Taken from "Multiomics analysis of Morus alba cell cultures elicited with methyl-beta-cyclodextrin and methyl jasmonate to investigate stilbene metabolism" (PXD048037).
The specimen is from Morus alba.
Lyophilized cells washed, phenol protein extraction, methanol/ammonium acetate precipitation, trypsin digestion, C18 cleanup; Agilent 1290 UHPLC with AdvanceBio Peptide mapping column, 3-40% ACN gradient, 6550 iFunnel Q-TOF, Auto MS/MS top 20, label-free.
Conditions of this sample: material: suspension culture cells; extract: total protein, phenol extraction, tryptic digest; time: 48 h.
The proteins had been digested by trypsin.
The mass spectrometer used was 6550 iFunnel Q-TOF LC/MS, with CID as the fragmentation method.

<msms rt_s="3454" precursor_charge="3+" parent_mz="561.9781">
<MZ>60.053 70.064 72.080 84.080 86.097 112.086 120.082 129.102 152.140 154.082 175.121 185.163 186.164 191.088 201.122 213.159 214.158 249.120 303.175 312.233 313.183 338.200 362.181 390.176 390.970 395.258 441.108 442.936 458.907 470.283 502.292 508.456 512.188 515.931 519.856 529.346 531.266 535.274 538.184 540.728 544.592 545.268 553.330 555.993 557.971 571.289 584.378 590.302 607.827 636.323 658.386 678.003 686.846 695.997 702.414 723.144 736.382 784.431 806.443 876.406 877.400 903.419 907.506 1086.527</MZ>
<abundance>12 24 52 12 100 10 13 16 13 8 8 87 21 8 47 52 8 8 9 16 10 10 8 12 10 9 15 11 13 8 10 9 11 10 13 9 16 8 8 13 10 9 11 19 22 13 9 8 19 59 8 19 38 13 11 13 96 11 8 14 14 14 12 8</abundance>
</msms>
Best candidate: IVVTGGAGFVGSHLVDR
Conf.: 90%
Modified residues: none | Formula: C75H122N22O22 | Mass error: +1.2 ppm | Cleavages seen: 6 of 16 | From protein: UDP-glucuronic acid decarboxylase 1 (L484_023505, W9R6L7) | Measured neutral mass: 1682.912 Da | Order taken from the database: I1-V2, G6-H13, L14-D16
Peak annotations:
mz,ion
72.080,imm. V
86.097,imm. L/I
112.086,imm. R-NH3
120.082,imm. F
175.121,y1
185.163,a2
186.164,a2 13C
201.122,VT internal
213.159,b2
312.233,b3
395.258,b4-H2O
502.292,y4
535.274,y10-NH3(2+)
607.827,y12(2+)
636.323,y13(2+)
686.846,y14(2+)
736.382,y15(2+)
784.431,b9-H2O